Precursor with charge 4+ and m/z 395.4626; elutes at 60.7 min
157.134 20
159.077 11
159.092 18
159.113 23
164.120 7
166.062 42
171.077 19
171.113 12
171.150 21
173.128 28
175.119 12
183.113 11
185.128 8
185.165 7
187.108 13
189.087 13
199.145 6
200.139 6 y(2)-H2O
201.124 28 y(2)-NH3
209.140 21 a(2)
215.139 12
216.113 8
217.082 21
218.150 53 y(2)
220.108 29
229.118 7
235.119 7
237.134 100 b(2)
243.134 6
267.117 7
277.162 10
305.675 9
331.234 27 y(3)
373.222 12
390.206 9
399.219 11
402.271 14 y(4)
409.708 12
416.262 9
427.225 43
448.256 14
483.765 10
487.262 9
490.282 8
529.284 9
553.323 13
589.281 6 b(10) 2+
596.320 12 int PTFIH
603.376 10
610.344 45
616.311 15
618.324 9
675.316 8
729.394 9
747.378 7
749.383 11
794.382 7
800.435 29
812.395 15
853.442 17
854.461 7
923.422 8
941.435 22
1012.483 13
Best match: VHPTFIHSEEALAK (prob. 90%)
Matched intensity: 26%; Backbone bonds with an ion: 4 of 13; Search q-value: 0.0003; Organism: Aquifex aeolicus; Precursor neutral mass: 1577.821 Da; Order not fixed by the main ion series: V1-H2, P3-E10, A13-K14
Another precursor seems to contribute: TDIGWGHQIR (3+), giving 175.119 is y(1); 217.082 is b(2); 416.262 is y(3); 553.323 is y(4); 610.344 is y(5); 853.442 is y(7)

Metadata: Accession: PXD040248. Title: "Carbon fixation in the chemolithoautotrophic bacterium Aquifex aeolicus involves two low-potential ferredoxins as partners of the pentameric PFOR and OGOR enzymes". The sample was obtained from Aquifex aeolicus. Sample conditions: strain: VF5; material: cells; medium: SME mineral medium with H2/CO2 and thiosulfate; time: late exponential phase; extract: soluble fraction. The digestion used trypsin. Acquired on Q Exactive with HCD.